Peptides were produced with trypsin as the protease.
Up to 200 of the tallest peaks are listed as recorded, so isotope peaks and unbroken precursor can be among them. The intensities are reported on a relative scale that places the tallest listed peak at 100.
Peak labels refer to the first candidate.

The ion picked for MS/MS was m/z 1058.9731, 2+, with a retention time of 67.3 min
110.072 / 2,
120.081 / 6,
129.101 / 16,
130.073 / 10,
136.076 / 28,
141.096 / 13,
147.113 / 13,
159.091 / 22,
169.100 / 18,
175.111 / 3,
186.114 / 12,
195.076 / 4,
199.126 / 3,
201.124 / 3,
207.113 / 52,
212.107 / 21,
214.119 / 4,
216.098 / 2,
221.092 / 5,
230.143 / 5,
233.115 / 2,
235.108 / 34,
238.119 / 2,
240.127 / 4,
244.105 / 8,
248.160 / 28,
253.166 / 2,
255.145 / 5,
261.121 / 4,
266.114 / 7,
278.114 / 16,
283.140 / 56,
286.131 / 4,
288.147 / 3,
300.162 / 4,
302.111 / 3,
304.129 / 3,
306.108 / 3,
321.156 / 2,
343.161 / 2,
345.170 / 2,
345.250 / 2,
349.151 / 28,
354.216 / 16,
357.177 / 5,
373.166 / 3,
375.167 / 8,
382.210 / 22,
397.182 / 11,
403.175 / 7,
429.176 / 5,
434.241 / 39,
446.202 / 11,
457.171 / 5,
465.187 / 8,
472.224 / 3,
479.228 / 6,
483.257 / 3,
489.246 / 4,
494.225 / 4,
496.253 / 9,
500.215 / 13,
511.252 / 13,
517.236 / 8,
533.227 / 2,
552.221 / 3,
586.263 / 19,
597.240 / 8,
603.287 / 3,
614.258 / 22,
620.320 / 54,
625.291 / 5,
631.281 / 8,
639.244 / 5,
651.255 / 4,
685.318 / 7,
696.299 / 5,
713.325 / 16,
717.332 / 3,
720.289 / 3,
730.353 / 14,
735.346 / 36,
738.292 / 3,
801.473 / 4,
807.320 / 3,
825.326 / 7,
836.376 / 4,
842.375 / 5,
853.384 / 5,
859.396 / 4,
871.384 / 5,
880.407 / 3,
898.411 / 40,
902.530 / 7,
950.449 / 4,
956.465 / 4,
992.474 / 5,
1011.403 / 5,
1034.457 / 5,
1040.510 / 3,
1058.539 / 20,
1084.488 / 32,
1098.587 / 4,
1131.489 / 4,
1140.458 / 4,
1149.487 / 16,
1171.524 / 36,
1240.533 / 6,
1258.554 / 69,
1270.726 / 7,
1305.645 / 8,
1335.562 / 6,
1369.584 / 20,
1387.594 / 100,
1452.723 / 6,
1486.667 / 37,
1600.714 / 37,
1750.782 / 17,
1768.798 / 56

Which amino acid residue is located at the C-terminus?
The residue is lysine (K).

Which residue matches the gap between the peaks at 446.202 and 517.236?
That is a gap of 71.034, so it matches alanine (A) (residue mass 71.037).

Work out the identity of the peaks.
- 147.113: y1
- 248.160: y2
- 434.241: y3
- 620.320: y4
- 735.346: y5
- 898.411: y6
- 1084.488: y7
- 1171.524: y8
- 586.263: y8²⁺
- 1258.554: y9
- 1387.594: y10
- 1486.667: y11
- 1600.714: y12
- 836.376: y13²⁺
- 1768.798: y14
- 235.108: b2
- 349.151: b3
- 446.202: b4
- 517.236: b5
- 631.281: b6
- 730.353: b7
- 859.396: b8
- 129.101: y1-H2O
- 603.287: y4-NH3
- 717.332: y5-H2O
- 880.407: y6-H2O
- 1240.533: y9-H2O
- 1369.584: y10-H2O
- 1750.782: y14-H2O
- 429.176: b4-NH3
- 500.215: b5-NH3
- 614.258: b6-NH3
- 713.325: b7-NH3
- 842.375: b8-NH3
- 207.113: a2
- 321.156: a3
- 489.246: a5
- 214.119: int(NV)
- 278.114: int(YN)
- 283.140: int(NPA)
- 343.161: int(NVE)
- 345.170: int(WW-CO)
- 373.166: int(WW)
- 375.167: int(YNP)
- 382.210: int(PANV)
- 397.182: int(NPAN)
- 511.252: int(PANVE)
- 651.255: int(WYDW)
- 136.076: imm(Y)
- 159.091: imm(W)

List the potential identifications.
AYNPANVESSWYDWWTK 0.99

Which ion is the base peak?
The annotation at m/z 1387.594 is y10, which stands for the last 10 residues (ESSWYDWWTK), charge 1+.

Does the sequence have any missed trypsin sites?
Missed sites: 0.